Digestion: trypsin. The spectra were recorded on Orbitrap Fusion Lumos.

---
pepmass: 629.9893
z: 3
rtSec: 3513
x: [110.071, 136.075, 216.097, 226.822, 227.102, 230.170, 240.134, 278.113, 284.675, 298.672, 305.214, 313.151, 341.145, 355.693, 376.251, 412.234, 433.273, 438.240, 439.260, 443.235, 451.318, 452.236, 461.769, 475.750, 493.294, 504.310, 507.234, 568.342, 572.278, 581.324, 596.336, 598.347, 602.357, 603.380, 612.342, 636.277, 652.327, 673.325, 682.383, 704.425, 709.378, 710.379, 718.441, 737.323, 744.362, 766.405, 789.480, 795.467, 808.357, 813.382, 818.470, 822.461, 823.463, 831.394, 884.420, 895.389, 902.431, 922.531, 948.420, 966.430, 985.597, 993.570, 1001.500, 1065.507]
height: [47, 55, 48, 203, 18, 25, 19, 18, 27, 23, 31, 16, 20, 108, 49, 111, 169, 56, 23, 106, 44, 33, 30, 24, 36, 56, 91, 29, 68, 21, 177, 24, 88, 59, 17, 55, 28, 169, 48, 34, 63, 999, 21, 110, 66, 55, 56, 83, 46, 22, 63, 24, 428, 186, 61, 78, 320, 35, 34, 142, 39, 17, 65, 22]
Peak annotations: y(4) (507.234); y(5) +E (636.277); y(6) +T (737.323); y(7) +A (808.357); y(8) +S (895.389); y(9) +A (966.430); y(10) +V (1065.507); b(1) +(tmtpro)-A (376.251); b(2) +G (433.273); b(3) +Y (596.336); b(4) +N (710.379); b(5) +L (823.463); b(6) +V (922.531); b(7) +A (993.570); y(4)-CH4SO (443.235); y(5)-CH4SO (572.278); y(6)-CH4SO (673.325); y(7)-CH4SO (744.362); y(8)-CH4SO (831.394); y(9)-CH4SO (902.431); y(9)-H2O (948.420); y(10)-CH4SO (1001.500); a(3) (568.342); a(4) (682.383); a(5) (795.467); YN internal (278.113); Y immonium (136.075); cleaved tag (305.214)
ID: (tmtpro)-AGYNLVASATEGQM(ox)R
P(correct): 99%
Modifications: a TMTpro tag on the N-terminus and oxidation on M14
Chemical formula: C73[13C]7H131N21[15N]2O27S
Matched intensity: 69%
Neutral mass: 1886.946 Da
Order not shown by the fragments: G12-R15